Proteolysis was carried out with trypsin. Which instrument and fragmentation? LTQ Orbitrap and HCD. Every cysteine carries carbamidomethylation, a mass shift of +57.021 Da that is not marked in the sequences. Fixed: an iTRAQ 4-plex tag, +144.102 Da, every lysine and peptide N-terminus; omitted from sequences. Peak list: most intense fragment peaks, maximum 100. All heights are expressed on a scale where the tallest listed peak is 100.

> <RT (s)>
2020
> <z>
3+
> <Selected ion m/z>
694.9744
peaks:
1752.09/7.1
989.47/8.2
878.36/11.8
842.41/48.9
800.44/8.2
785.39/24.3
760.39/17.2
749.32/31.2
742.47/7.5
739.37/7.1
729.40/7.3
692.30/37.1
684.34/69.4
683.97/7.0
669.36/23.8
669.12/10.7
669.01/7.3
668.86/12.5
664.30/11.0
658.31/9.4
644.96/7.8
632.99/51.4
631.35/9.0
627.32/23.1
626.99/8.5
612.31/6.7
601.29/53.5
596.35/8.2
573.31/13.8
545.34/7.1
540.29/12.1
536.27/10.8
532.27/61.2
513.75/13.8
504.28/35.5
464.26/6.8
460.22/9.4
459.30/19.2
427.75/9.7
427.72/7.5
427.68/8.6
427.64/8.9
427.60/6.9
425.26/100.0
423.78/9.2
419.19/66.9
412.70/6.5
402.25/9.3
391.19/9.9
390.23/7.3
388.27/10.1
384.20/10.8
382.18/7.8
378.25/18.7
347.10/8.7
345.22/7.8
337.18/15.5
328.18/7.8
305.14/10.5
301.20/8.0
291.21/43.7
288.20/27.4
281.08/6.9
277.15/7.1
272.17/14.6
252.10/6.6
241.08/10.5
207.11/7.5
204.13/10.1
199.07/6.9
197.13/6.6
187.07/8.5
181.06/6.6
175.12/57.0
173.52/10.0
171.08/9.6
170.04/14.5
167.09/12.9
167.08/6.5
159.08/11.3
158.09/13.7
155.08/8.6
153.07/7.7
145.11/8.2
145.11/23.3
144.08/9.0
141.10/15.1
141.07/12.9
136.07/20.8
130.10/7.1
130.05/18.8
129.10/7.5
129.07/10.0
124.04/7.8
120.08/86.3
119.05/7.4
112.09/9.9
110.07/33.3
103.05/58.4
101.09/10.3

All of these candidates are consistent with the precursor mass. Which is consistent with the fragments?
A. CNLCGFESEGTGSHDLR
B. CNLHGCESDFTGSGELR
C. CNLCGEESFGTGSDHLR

Final answer: C, CNLCGEESFGTGSDHLR. Matched ions (b and y): 12 for A, 5 for B and 15 for C.

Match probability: 99%
Interpreted peaks: 175.12 is y1, 288.20 is y2, 425.26 is y3, 540.29 is y4, 627.32 is y5, 684.34 is y6, 785.39 is y7, 842.41 is y8, 989.47 is y9, 305.14 is b1, 419.19 is b2, 532.27 is b3, 692.30 is b4, 749.32 is b5, 878.36 is b6, 158.09 is y1-NH3, 384.20 is y7-H2O^2, 412.70 is y8-H2O^2, 277.15 is a1, 391.19 is a2, 504.28 is a3, 664.30 is a4, 141.07 is int(GT-H2O), 159.08 is int(GT), 187.07 is int(GE), 347.10 is int(CGE), 110.07 is immonium H, 112.09 is immonium R-NH3, 120.08 is immonium F, 145.11 is tag ion